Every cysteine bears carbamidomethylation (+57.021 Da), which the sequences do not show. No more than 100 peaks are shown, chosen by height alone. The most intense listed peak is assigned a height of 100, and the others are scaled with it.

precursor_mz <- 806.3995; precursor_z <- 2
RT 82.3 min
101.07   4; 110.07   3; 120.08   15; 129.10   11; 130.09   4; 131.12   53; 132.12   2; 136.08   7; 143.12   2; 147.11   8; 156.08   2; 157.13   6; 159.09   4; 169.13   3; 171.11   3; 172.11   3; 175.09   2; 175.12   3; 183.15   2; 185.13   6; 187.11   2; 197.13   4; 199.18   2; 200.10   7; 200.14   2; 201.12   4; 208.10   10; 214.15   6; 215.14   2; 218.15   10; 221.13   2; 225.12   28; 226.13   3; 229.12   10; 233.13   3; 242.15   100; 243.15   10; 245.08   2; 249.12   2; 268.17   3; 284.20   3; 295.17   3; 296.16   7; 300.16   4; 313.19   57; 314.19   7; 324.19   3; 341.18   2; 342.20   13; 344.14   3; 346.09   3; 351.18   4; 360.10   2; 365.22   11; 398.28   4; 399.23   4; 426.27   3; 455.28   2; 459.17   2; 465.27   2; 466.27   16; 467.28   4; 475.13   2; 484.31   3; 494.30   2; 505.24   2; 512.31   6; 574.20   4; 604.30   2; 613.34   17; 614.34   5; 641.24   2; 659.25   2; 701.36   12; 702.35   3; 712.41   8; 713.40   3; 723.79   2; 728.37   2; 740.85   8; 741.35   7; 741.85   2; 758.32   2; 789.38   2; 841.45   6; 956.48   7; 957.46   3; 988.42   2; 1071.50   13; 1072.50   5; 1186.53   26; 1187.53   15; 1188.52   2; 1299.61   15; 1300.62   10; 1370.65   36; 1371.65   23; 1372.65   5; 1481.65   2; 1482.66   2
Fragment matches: y1 (147.11), y2 (218.15), y3 (365.22), y4 (466.27), y5 (613.34), y6 (712.41), y7 (841.45), y8 (956.48), y9 (1071.50), y10 (1186.53), y11 (1299.61), y12 (1370.65), b2 (242.15), b3 (313.19), b4 (426.27), y1-H2O (129.10), y1-NH3 (130.09), y2-H2O (200.14), y2-NH3 (201.12), y13-H2O(2+) (740.85), b2-NH3 (225.12), b3-H2O (295.17), b3-NH3 (296.16), a2 (214.15), a4 (398.28), int(AL-CO) (157.13), int(QA-CO) (172.11), int(AL) (185.13), int(QA) (200.10), int(FT-CO) (221.13), int(LD) (229.12), int(DE) (245.08), int(FT) (249.12), int(ALD) (300.16), int(LDD) (344.14), int(DDD) (346.09), int(DDE) (360.10), int(DDDE) (475.13), Imm-Q (101.07), Imm-F (120.08), b2-NH3 iso1 (226.13), b2 iso1 (243.15), b3 iso1 (314.19), y5 iso1 (614.34), y13-H2O(2+) iso1 (741.35), y9 iso1 (1072.50), y10 iso1 (1187.53), y11 iso1 (1300.62), y12 iso1 (1371.65), y12 iso2 (1372.65)
Shortlist:
1. LQALDDDEVFTFAK (confidence 99%)
PTMs: none
Chemical formula: C73H110N16O25
Monoisotopic mass: 1610.7828 Da
Intensity explained: 73%
Cleavages seen: 12 of 13
Taxon: Marchantia polymorpha
Observed mass: 1610.784 Da
Order taken from the database: L1-Q2

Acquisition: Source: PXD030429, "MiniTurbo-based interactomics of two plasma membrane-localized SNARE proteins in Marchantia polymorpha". The specimen is from Marchantia polymorpha. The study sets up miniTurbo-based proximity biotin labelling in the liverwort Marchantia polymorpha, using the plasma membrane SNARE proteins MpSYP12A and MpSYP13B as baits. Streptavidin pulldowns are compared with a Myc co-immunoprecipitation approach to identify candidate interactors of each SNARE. Proteins were digested with trypsin. The measurements used Q Exactive as the mass spectrometer and HCD for fragmentation.